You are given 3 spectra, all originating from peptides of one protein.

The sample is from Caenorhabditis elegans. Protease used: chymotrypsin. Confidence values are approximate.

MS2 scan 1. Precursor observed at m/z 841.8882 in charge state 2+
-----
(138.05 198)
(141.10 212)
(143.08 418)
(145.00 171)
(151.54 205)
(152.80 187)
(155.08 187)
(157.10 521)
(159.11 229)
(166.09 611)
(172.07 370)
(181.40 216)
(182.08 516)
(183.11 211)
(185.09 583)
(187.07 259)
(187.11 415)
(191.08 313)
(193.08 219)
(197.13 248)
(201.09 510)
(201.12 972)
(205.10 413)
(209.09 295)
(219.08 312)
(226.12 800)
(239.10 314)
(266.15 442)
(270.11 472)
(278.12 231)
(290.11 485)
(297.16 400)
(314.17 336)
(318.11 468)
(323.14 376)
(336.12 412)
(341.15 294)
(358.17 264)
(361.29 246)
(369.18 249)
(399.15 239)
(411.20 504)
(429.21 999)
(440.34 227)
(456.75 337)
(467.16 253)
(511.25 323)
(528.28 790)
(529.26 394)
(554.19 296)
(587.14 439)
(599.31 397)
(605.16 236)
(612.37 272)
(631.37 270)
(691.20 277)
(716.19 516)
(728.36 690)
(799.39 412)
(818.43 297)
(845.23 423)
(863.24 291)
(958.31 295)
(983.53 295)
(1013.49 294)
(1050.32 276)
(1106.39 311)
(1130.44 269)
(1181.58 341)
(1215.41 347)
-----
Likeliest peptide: DNKAVAEIAAESMNGY
Estimated probability: 0.98
Explained peaks:
182.08 → y1
239.10 → y2
358.17 → b3
429.21 → b4
528.28 → b5
599.31 → b6
728.36 → b7
456.75 → b9 2+
983.53 → b10
336.12 → y3-NH3
467.16 → y4-NH3
554.19 → y5-NH3
341.15 → b3-NH3
411.20 → b4-H2O
511.25 → b5-NH3
1181.58 → b12-H2O
314.17 → AEI internal

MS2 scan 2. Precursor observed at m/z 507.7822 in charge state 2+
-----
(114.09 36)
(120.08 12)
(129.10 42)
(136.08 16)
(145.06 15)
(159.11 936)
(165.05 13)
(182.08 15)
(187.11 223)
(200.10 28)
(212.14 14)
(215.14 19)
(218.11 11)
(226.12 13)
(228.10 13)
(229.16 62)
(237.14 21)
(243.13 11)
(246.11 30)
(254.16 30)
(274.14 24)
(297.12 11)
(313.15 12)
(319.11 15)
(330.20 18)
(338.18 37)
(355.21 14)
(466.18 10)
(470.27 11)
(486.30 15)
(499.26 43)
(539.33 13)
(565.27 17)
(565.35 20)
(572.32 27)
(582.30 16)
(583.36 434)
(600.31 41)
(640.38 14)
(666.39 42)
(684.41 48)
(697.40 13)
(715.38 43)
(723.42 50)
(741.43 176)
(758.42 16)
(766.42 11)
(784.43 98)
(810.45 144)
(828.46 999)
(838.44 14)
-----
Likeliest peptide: SVSGTPRTPL
Estimated probability: 0.99
Explained peaks:
229.16 → y2
330.20 → y3
486.30 → y4
583.36 → y5
684.41 → y6
741.43 → y7
828.46 → y8
187.11 → b2
274.14 → b3
114.09 → y1-H2O
565.35 → y5-H2O
666.39 → y6-H2O
723.42 → y7-H2O
810.45 → y8-H2O
313.15 → b4-H2O
159.11 → a2
145.06 → SG internal
228.10 → SGT-H2O internal
246.11 → SGT internal
254.16 → PR internal
355.21 → TPR internal

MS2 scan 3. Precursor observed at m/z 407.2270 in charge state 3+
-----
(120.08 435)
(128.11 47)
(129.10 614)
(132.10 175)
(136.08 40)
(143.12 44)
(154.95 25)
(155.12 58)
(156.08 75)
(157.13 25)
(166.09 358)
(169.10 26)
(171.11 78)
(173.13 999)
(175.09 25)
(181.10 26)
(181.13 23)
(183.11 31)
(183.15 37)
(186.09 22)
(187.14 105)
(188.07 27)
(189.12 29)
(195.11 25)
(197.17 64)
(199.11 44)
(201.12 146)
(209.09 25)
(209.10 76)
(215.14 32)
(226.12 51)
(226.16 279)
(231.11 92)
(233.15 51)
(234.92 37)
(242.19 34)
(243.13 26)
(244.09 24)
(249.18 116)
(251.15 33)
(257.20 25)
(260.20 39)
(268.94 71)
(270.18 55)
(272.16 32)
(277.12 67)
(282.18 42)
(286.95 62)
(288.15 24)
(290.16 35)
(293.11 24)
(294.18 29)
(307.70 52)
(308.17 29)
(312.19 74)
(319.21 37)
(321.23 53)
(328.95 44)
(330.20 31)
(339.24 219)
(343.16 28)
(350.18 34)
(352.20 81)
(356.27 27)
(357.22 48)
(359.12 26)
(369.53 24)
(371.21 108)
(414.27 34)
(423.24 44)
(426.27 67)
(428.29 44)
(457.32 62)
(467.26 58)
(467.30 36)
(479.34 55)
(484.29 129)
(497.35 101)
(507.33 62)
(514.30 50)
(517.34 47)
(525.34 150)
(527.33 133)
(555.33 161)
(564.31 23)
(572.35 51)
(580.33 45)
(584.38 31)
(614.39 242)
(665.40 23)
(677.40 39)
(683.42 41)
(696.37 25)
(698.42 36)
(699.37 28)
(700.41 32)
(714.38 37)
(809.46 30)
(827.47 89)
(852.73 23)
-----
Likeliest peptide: KKVIDNEVQF
Estimated probability: 0.98
Explained peaks:
166.09 → y1
257.20 → b2
129.10 → b2 2+
356.27 → b3
584.38 → b5
698.42 → b6
827.47 → b7
277.12 → y2-NH3
339.24 → b3-NH3
809.46 → b7-H2O
343.16 → IDN internal
359.12 → DNE internal
120.08 → imm(F)

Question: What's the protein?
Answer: RRM domain-containing protein (nifk-1, Q22135).

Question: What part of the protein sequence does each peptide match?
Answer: DNKAVAEIAAESMNGY (81-96), SVSGTPRTPL (176-185), KKVIDNEVQF (186-195).

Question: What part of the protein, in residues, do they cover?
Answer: 12% of the protein: 36 of 307 residues.